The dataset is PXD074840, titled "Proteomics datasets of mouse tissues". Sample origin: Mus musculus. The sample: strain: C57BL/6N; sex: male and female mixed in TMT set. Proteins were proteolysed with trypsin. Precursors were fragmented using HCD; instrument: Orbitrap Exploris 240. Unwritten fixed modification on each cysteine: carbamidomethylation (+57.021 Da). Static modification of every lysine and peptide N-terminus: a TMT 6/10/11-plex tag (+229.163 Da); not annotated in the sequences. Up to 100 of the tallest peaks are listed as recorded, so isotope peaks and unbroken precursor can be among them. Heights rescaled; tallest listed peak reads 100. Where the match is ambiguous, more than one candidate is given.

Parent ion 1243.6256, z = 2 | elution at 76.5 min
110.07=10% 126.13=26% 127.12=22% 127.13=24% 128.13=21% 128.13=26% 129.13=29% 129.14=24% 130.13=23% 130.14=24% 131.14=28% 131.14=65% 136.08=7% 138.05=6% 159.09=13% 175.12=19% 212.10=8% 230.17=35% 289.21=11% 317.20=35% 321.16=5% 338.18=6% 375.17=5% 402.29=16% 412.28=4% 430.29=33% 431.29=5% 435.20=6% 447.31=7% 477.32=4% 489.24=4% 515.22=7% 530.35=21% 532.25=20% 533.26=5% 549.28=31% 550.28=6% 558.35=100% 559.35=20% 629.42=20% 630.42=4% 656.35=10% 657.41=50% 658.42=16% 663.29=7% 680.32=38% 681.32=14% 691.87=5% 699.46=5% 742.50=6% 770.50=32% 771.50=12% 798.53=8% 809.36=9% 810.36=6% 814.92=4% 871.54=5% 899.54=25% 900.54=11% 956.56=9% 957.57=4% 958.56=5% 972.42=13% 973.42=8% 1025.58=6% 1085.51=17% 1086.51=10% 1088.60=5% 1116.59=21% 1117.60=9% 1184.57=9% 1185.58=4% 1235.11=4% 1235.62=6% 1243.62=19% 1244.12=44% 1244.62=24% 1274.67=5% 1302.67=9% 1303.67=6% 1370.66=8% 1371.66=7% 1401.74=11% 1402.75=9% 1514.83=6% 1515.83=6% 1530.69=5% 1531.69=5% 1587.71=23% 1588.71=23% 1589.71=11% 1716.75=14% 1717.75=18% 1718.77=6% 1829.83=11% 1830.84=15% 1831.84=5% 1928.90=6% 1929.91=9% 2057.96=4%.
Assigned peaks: reporter 126.13 | reporter 127.12 | reporter 127.13 | reporter 128.13 | reporter 128.13 | reporter 129.13 | reporter 129.14 | reporter 130.13 | reporter 130.14 | reporter 131.14 | reporter 131.14 | Imm-Y 136.08 | Imm-W 159.09 | y1 175.12 | int PN 212.10 | whole tag 230.17 | a1 289.21 | b1 317.20 | y2-NH3 321.16 | y2 338.18 | int PNY 375.17 | a2 402.29 | b2-H2O 412.28 | b2 430.29 | b2+i 431.29 | y3-NH3 435.20 | a3 530.35 | y4-NH3 532.25 | y4-NH3+i 533.26 | y4 549.28 | y4+i 550.28 | b3 558.35 | b3+i 559.35 | a4 629.42 | a4+i 630.42 | b4 657.41 | b4+i 658.42 | y5-NH3 663.29 | y5 680.32 | y5+i 681.32 | a5 742.50 | b5 770.50 | b5+i 771.50 | y6 809.36 | y6+i 810.36 | a6 871.54 | b6 899.54 | b6+i 900.54 | b7 956.56 | b7+i 957.57 | y7 972.42 | y7+i 973.42 | y8 1085.51 | y8+i 1086.51 | a8 1088.60 | b8 1116.59 | b8+i 1117.60 | y9 1184.57 | y9+i 1185.58 | parent-NH3²⁺ 1235.11 | parent-NH3²⁺+i 1235.62 | parent²⁺ 1243.62 | parent²⁺+i 1244.12 | parent²⁺+2i 1244.62 | a9 1274.67 | b9 1302.67 | b9+i 1303.67 | y10 1370.66 | y10+i 1371.66 | b10 1401.74 | b10+i 1402.75 | b11 1514.83 | b11+i 1515.83 | y11 1530.69 | y11+i 1531.69 | y12 1587.71 | y12+i 1588.71 | y12+2i 1589.71 | y13 1716.75 | y13+i 1717.75 | y13+2i 1718.77 | y14 1829.83 | y14+i 1830.84 | y14+2i 1831.84 | y15 1928.90 | y15+i 1929.91
Possible identities:
  SLQVLEGCWVLYEMPNYR - 99%
Modifications: only the fixed ones | Bond coverage: 16 of 17 | Measured neutral mass: 2485.237 Da